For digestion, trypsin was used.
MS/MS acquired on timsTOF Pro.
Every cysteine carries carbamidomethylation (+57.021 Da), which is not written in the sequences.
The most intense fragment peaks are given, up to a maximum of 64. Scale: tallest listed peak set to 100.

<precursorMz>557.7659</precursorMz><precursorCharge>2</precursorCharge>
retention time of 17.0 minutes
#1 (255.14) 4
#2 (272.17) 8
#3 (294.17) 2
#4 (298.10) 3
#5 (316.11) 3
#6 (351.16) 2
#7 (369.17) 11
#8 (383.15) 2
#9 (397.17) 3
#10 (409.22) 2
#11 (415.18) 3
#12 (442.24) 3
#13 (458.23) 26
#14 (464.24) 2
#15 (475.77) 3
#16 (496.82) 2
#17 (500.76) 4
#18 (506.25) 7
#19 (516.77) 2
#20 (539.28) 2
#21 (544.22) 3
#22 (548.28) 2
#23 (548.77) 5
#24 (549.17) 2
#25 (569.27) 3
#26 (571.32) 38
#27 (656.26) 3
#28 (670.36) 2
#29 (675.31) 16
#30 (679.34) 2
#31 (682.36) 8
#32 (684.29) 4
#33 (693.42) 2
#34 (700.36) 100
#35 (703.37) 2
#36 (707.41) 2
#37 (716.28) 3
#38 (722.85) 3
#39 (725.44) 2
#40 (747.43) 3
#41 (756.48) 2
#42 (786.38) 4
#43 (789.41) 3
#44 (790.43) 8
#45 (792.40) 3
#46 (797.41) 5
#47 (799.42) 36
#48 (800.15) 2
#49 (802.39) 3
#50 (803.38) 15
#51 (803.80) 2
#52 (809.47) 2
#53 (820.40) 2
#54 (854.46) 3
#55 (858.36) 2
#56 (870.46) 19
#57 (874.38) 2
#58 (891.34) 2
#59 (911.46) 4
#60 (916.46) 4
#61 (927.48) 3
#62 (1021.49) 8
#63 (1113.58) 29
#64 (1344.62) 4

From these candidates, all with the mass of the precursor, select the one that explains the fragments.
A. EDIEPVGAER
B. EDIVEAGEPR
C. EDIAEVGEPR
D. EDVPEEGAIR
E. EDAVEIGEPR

Pick E, EDAVEIGEPR.

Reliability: 99%
Marked peaks: 255.14 y2-NH3; 272.17 y2; 298.10 b3-H2O; 316.11 b3; 397.17 b4-H2O; 415.18 b4; 458.23 y4; 544.22 b5; 571.32 y5; 682.36 y6-H2O; 700.36 y6; 799.42 y7; 870.46 y8